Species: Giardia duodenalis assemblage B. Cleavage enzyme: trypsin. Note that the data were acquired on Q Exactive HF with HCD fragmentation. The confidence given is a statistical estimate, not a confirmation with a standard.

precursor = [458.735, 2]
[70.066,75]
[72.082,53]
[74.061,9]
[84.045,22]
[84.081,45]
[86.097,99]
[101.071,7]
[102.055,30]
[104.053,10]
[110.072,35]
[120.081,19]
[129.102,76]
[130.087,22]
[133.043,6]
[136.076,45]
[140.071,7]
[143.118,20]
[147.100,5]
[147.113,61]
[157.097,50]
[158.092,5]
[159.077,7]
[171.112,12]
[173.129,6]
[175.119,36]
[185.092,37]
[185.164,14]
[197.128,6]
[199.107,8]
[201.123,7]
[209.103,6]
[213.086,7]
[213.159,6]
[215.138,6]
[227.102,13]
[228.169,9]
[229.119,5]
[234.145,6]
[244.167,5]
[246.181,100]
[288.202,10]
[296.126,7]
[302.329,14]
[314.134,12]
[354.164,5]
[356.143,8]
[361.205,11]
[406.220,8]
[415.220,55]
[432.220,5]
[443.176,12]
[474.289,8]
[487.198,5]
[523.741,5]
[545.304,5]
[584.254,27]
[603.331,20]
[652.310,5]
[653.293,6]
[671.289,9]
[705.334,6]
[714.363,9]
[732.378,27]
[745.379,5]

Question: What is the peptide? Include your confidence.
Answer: SPEEIDVK
Chance of being right: 0.99
Not ruled out: none in contention

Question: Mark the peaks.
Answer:
mz,ion
147.11,y1+
246.18,y2+
361.21,y3+
474.29,y4+
603.33,y5+
732.38,y6+
415.22,y7++
185.09,b2+
314.13,b3+
443.18,b4+
671.29,b6+
129.10,y1-H2O+
130.09,y1-NH3+
228.17,y2-H2O+
714.36,y6-H2O+
406.22,y7-H2O++
296.13,b3-H2O+
157.10,a2+
199.11,PE-CO internal
201.12,ID-CO internal
227.10,PE internal
229.12,ID internal
356.14,PEE internal
584.25,PEEID internal
70.07,P immonium
72.08,V immonium
84.05,E-H2O immonium
84.08,K-NH3 immonium
86.10,L/I immonium
102.06,E immonium

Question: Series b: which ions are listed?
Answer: b2, b3, b4 and b6.

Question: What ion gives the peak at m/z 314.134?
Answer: The identity of the m/z 314.134 peak is b3+: the first 3 residues (SPE), charge 1+.

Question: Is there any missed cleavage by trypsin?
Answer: No.

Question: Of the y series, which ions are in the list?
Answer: y1, y2, y3, y4, y5, y6 and y7.